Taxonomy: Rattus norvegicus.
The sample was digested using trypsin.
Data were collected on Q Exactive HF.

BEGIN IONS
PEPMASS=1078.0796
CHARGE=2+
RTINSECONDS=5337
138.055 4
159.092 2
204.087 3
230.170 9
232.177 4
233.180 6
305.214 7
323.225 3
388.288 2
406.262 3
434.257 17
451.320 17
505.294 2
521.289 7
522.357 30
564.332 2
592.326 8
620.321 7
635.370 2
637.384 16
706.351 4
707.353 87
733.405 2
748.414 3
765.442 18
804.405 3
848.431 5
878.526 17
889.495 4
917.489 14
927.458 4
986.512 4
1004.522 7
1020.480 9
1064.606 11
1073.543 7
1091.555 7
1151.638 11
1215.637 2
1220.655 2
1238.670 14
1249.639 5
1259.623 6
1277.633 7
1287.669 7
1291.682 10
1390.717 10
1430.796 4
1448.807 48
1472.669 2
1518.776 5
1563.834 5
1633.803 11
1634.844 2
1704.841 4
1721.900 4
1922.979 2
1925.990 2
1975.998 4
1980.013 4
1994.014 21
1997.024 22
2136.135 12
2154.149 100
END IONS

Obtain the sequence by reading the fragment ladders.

Neutral mass 2154.145 Da (precursor m/z 1078.0796, 2+).

y series, C-terminal end first, starting from the mass of water plus a proton (19.018):
y1 451.320: +432.302 = K(+304.21)
y2 522.357: +71.037 = A
y3 637.384: +115.027 = D
y4 765.442: +128.058 = Q
y5 878.526: +113.084 = L/I
y6 1064.606: +186.080 = W
y7 1151.638: +87.032 = S
y8 1238.670: +87.032 = S
y10 1448.807: +210.137 = a gap that fits L/I + P (order open)
y11 1563.834: +115.027 = D
y13 1721.900: +158.066 = a gap that fits A + S, or G + T (order open)
Step from the last y ion to MH+: 433.25 = E with the terminal +304.21

b-ion ladder, read starting at the N-terminus, from a single proton (1.007):
b1 434.257: +433.250 = E with the terminal +304.21
b2 521.289: +87.032 = S
b3 592.326: +71.037 = A
b4 707.353: +115.027 = D
b5 804.405: +97.052 = P
b6 917.489: +113.084 = L/I
b7 1004.522: +87.033 = S
b8 1091.555: +87.033 = S
b9 1277.633: +186.078 = W
b10 1390.717: +113.084 = L/I
b11 1518.776: +128.059 = Q
b12 1633.803: +115.027 = D
b13 1704.841: +71.038 = A
MH+ minus water minus the last b ion: 432.30 = K(+304.21)

The match is the peptide (+304.21)-ESADPLSSWLQDAK(+304.21). Its calculated mass is 2154.145 Da. The steps do not tell L from I, so the letters chosen there are not shown by the ladders.

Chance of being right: 99%
Fragment ions:
| m/z | ion |
|---|---|
| 451.320 | y1 |
| 522.357 | y2 |
| 637.384 | y3 |
| 765.442 | y4 |
| 878.526 | y5 |
| 1064.606 | y6 |
| 1151.638 | y7 |
| 1238.670 | y8 |
| 1448.807 | y10 |
| 1563.834 | y11 |
| 1721.900 | y13 |
| 434.257 | b1 |
| 521.289 | b2 |
| 592.326 | b3 |
| 707.353 | b4 |
| 804.405 | b5 |
| 917.489 | b6 |
| 1004.522 | b7 |
| 1091.555 | b8 |
| 1277.633 | b9 |
| 1390.717 | b10 |
| 1518.776 | b11 |
| 1633.803 | b12 |
| 1704.841 | b13 |
| 748.414 | y4-NH3 |
| 1220.655 | y8-H2O |
| 1430.796 | y10-H2O |
| 986.512 | b7-H2O |
| 1073.543 | b8-H2O |
| 1259.623 | b9-H2O |
| 406.262 | a1 |
| 564.332 | a3 |
| 889.495 | a6 |
| 1249.639 | a9 |
| 159.092 | Imm-W |
| 305.214 | whole tag |